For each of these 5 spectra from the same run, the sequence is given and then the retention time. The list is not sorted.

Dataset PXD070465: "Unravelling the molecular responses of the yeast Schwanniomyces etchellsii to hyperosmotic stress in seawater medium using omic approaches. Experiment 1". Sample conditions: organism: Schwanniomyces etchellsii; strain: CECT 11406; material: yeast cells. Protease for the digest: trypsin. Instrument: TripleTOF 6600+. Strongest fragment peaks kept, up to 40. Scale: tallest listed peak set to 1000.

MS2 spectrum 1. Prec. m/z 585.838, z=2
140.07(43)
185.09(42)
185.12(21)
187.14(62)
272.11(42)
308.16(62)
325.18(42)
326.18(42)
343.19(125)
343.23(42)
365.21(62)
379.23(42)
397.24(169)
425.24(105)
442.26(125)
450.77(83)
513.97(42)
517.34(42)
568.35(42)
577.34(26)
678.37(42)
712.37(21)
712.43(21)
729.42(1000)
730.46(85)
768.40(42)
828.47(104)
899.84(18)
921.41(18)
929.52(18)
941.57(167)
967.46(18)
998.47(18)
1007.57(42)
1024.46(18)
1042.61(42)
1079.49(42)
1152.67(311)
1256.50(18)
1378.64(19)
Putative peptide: QTLVPDSVAIK
Confidence: confident, 99%
Peak assignments:
| m/z | ion |
|---|---|
| 325.18 | b_3-H2O |
| 343.19 | b_3 |
| 365.21 | y_7++ |
| 425.24 | b_4-NH3 |
| 442.26 | b_4 |
| 517.34 | y_5 |
| 712.37 | y_7-NH3 |
| 729.42 | y_7 |
| 828.47 | y_8 |
| 941.57 | y_9 |
| 1042.61 | y_10 |
Retention time: 19.0 min

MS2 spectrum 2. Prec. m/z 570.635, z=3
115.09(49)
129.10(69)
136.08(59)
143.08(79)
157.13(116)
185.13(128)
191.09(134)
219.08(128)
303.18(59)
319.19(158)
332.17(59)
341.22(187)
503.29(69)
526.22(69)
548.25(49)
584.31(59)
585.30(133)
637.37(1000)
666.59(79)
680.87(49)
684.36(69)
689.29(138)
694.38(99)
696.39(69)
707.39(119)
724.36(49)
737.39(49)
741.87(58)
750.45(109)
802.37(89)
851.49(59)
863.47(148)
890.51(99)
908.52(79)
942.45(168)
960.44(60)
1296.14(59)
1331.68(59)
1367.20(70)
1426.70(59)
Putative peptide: SMINENIGTLPAQPPK
Confidence: confident, 99%
Peak assignments:
| m/z | ion |
|---|---|
| 191.09 | a_2 |
| 219.08 | b_2 |
| 319.19 | y_6++ |
| 332.17 | b_3 |
| 341.22 | y_3 |
| 637.37 | y_6 |
| 680.87 | y_13-H2O++ |
| 689.29 | b_6 |
| 750.45 | y_7 |
| 802.37 | b_7 |
| 851.49 | y_8 |
| 890.51 | y_9-H2O |
| 908.52 | y_9 |
| 960.44 | b_9 |
Retention time: 21.0 min

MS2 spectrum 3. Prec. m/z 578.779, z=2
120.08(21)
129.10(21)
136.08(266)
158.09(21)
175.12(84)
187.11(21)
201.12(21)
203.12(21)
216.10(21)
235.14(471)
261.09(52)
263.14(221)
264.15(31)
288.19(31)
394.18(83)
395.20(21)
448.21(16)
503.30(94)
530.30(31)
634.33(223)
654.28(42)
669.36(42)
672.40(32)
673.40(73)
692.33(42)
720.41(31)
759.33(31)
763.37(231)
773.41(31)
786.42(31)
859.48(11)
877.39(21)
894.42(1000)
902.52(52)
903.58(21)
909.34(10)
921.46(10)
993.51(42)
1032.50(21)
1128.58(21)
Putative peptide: YVMEMSQLR
Confidence: confident, 99%
Peak assignments:
| m/z | ion |
|---|---|
| 136.08 | Y immonium |
| 158.09 | y_1-NH3 |
| 175.12 | y_1 |
| 216.10 | int. SQ |
| 235.14 | a_2 |
| 261.09 | int. ME |
| 263.14 | b_2 |
| 394.18 | b_3 |
| 503.30 | y_4 |
| 634.33 | y_5 |
| 763.37 | y_6 |
| 877.39 | y_7-NH3 |
| 894.42 | y_7 |
Retention time: 19.3 min

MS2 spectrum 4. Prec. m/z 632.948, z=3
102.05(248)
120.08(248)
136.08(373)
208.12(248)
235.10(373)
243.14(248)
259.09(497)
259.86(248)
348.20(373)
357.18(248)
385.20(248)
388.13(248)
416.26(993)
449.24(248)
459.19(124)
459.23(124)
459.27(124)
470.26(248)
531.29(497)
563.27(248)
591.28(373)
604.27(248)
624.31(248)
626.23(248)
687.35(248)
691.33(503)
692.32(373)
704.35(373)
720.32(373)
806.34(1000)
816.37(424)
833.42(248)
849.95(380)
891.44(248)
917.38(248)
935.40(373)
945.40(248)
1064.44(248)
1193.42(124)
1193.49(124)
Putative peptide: SFIENIEEEDC[+57.0215]DGLAR
Confidence: confident, 99%
Peak assignments:
| m/z | ion |
|---|---|
| 235.10 | b_2 |
| 243.14 | int. IE |
| 259.09 | int. EE |
| 388.13 | int. EEE |
| 416.26 | y_4 |
| 459.19 | y_8-H2O++ |
| 459.23 | b_4-H2O |
| 470.26 | int. IENI |
| 531.29 | y_5 |
| 591.28 | b_5 |
| 687.35 | b_6-NH3 |
| 704.35 | b_6 |
| 806.34 | y_7 |
| 816.37 | b_7-NH3 |
| 833.42 | b_7 |
| 917.38 | y_8-H2O |
| 935.40 | y_8 |
| 945.40 | b_8-NH3 |
| 1064.44 | y_9 |
| 1193.49 | y_10 |
Retention time: 26.1 min

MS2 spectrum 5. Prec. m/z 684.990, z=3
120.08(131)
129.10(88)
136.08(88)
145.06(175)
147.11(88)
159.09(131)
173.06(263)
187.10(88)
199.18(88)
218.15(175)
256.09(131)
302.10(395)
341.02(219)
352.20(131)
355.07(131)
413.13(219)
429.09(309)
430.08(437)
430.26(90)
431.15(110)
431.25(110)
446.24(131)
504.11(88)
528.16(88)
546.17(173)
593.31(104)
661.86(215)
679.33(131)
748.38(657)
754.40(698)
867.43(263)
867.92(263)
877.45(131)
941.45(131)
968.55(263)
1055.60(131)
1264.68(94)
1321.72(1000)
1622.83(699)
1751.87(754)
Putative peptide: DGEEDWGFQLKPFDEIK
Confidence: confident, 99%
Peak assignments:
| m/z | ion |
|---|---|
| 120.08 | F immonium |
| 145.06 | a_2 |
| 147.11 | y_1 |
| 159.09 | W immonium |
| 173.06 | b_2 |
| 302.10 | b_3 |
| 413.13 | b_4-H2O |
| 431.15 | int. EDW |
| 446.24 | int. GFQL |
| 528.16 | b_5-H2O |
| 546.17 | b_5 |
| 748.38 | y_6 |
| 754.40 | y_12++ |
| 867.43 | y_14-H2O++ |
| 867.92 | y_14-NH3++ |
| 1264.68 | y_10 |
| 1321.72 | y_11 |
| 1622.83 | y_13 |
| 1751.87 | y_14 |
Retention time: 31.5 min